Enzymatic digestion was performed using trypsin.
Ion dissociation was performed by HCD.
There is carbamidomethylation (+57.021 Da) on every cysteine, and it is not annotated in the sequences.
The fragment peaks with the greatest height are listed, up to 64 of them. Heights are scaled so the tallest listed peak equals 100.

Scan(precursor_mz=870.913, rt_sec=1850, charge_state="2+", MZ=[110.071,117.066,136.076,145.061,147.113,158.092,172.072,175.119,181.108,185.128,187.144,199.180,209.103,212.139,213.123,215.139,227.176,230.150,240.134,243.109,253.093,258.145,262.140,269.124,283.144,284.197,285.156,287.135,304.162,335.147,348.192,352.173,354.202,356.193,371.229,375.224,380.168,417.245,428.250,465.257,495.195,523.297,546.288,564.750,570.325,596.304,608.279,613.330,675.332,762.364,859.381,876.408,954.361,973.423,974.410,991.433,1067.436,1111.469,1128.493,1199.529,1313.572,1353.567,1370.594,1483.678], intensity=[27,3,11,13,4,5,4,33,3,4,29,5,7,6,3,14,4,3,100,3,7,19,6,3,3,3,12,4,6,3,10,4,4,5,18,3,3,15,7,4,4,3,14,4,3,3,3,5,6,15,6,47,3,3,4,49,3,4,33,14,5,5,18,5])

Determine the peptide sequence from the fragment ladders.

The precursor has m/z 870.913 and charge 2+, which gives a neutral mass of 1739.811 Da.

y series, read from the C-terminus, starting from water plus a proton (19.018):
y1 175.119: +156.101 = R
y2 304.162: +129.043 = E
y3 417.245: +113.083 = L/I
y4 546.288: +129.043 = E
y5 675.332: +129.044 = E
y6 762.364: +87.032 = S
y7 876.408: +114.044 = N
y8 991.433: +115.025 = D
y9 1128.493: +137.060 = H
y10 1199.529: +71.036 = A
y11 1313.572: +114.043 = N
y12 1370.594: +57.022 = G
y13 1483.678: +113.084 = L/I
From: last y ion; to: whole peptide (MH+); difference: 257.14 = a gap that could be E + K, or R + T

The b ions, taken from the N-terminus, build up from a proton (1.007):
b(n) 145.061: +144.054 = a gap that could be G + S
b(n) 258.145: +113.084 = L/I
b(n) 371.229: +113.084 = L/I
b(n) 428.250: +57.021 = G
b(n) 613.330: +185.080 = a gap that could be A + N, or G + Q

What the steps support is [gap 144.054]LLGNAHDNSEELER; they leave the rest open. Read L as L or I.

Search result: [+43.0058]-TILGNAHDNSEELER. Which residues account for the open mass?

144.054 Da is [+43.0058]-T, whose residues add up to 144.053.
The whole peptide comes to 1739.807 Da, against 1739.811 measured.

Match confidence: high, 99%
Annotation:
  110.071 immonium H
  117.066 a1
  145.061 b1
  158.092 y1-NH3
  172.072 int(GN)
  175.119 y1
  181.108 int(AH-CO)
  199.180 int(IL-CO)
  209.103 int(AH)
  227.176 int(IL)
  230.150 a2
  240.134 b2-H2O
  243.109 int(GNA)
  253.093 int(HD)
  258.145 b2
  284.197 int(ILG)
  285.156 int(LGN)
  287.135 y2-NH3
  304.162 y2
  356.193 int(LGNA)
  371.229 b3
  380.168 int(GNAH)
  417.245 y3
  428.250 b4
  546.288 y4
  564.750 y9^2+
  596.304 b6-NH3
  613.330 b6
  675.332 y5
  762.364 y6
  859.381 y7-NH3
  876.408 y7
  973.423 y8-H2O
  974.410 y8-NH3
  991.433 y8
  1111.469 y9-NH3
  1128.493 y9
  1199.529 y10
  1313.572 y11
  1353.567 y12-NH3
  1370.594 y12
  1483.678 y13